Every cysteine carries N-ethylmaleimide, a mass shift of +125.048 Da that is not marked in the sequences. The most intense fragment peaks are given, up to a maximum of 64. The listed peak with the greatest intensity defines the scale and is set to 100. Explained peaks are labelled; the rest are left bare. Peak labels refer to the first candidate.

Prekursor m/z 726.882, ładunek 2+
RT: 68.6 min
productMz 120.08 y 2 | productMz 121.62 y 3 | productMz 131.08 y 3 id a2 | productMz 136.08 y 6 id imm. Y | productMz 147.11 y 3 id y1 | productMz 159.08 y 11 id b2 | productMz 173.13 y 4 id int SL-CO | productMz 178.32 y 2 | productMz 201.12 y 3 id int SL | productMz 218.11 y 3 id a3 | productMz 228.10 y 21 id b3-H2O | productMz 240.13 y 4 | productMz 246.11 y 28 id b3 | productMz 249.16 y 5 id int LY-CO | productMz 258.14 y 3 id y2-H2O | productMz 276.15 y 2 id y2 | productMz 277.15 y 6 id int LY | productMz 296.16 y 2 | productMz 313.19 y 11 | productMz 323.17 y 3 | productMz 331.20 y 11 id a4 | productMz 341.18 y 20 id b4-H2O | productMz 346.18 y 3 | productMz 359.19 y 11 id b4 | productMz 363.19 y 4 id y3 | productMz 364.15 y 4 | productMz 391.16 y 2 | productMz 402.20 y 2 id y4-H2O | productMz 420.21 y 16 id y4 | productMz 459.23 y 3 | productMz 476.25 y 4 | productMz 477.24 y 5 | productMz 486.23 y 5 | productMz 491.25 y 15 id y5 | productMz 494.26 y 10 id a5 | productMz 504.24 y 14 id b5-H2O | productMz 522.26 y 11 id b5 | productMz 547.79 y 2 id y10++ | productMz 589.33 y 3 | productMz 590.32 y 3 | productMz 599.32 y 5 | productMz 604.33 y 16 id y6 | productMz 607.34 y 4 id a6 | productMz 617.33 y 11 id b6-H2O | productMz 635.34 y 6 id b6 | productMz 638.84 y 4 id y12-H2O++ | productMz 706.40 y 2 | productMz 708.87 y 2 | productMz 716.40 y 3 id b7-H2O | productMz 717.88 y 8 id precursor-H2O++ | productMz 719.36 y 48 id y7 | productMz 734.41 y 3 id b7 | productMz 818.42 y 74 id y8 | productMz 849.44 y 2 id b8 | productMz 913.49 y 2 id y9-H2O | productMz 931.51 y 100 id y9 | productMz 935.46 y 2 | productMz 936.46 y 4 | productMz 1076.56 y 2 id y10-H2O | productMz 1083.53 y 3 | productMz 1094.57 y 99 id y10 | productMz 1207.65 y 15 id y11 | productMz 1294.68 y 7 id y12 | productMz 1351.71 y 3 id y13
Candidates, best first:
  TGSLYLVDLAGSEK, 99%
Molecular formula: C64H105N15O23 | Calculated mass: 1451.7508 Da | Share of listed intensity explained: 89% | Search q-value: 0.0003 | Precursor neutral mass: 1451.749 Da | Residues whose order the peaks leave open: none

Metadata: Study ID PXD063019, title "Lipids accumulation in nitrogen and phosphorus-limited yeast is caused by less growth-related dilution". The study covers Yarrowia lipolytica and Rhodotorula toruloides. Sample details: strain: IFO0880; material: cells; method: label-free data-dependent acquisition, Orbitrap Fusion Lumos. For digestion, trypsin was used. MS2 fragmentation method: HCD.